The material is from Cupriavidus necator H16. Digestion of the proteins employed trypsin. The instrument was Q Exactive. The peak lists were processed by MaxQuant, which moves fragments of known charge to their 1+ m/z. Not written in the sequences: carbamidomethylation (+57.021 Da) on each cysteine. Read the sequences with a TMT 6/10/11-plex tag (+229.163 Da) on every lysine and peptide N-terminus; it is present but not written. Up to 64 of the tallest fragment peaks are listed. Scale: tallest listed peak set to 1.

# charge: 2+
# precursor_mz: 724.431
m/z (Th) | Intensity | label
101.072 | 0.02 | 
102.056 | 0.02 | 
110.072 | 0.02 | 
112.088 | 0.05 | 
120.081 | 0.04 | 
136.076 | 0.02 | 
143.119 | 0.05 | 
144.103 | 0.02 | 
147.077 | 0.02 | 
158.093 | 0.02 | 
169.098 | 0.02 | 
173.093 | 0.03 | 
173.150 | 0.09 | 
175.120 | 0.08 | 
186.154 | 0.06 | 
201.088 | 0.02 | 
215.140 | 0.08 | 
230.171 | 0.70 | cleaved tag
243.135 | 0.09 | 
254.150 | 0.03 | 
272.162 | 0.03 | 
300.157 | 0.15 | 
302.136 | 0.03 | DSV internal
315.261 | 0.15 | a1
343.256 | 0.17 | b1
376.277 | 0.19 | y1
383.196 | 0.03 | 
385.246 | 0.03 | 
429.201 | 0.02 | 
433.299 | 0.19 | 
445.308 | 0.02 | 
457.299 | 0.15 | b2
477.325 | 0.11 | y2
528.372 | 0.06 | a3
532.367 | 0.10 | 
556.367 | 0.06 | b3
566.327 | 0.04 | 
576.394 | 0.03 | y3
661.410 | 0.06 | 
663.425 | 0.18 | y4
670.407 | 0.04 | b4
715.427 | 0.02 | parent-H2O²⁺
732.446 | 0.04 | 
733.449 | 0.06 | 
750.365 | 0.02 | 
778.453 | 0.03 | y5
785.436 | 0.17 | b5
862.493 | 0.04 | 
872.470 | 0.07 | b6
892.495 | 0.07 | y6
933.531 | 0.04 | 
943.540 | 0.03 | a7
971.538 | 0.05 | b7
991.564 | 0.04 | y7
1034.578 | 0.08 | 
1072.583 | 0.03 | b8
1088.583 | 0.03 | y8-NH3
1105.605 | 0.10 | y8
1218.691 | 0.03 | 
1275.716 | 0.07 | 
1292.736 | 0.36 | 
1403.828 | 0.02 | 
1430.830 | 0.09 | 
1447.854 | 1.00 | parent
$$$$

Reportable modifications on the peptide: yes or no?
No modification to report.

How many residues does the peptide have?
9 residues long.

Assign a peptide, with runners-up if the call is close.
1. INVNDSVTK (0.99)